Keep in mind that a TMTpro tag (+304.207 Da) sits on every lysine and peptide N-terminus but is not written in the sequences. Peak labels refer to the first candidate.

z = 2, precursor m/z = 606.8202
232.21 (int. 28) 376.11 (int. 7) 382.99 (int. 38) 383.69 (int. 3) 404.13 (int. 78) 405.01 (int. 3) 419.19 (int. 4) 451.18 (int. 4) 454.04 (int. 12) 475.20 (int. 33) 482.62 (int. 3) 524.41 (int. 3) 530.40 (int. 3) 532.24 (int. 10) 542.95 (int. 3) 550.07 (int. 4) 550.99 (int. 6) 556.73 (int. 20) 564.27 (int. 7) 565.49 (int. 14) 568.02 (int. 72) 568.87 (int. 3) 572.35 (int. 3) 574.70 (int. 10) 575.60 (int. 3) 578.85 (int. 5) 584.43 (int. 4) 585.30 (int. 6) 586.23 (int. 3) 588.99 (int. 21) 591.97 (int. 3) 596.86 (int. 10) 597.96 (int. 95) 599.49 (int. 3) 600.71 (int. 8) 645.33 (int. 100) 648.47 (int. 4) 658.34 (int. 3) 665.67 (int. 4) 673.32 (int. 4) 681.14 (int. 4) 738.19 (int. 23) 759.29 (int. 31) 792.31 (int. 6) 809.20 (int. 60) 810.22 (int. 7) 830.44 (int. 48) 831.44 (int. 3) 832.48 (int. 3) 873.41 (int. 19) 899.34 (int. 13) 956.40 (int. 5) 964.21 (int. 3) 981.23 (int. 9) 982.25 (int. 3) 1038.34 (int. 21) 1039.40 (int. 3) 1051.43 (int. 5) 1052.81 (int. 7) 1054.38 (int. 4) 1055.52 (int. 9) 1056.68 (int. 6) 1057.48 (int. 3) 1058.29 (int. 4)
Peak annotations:
382.99 y3
454.04 y4
568.02 y5
681.14 y6
738.19 y7
809.20 y8
404.13 b1
475.20 b2
532.24 b3
645.33 b4
759.29 b5
830.44 b6
981.23 b7
1038.34 b8
550.07 y5-18
550.99 y5-17
376.11 a1
597.96 prec-18^2
568.87 y5 13C
810.22 y8 13C
831.44 b6 13C
982.25 b7 13C
1039.40 b8 13C
Proposed sequence: VAGINAC(+47.98)GR
Reliability: 90%
Monoisotopic mass: 1211.6253 Da
Precursor error: +0.4 ppm
Explained intensity: 71%
Bond coverage: 8 of 8
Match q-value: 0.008
Protein: Host cell factor 1 (HCFC1, P51610)
Organism: Homo sapiens
Observed mass: 1211.626 Da
Order not fixed by the main ion series: none

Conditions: Source organism: Homo sapiens. Recorded for this sample: strain: THP-1; material: cells, anti-FLAG immunoprecipitate; treatment: anti-FLAG pull-down; mixed bait: parental, FLAG-KANSL2, FLAG-KANSL3, FLAG-KAT8. Protease for the digest: trypsin. The mass spectrometer used was Orbitrap Fusion Lumos, with CID as the fragmentation method. MS2 resolution: low (0.5 m/z tolerance).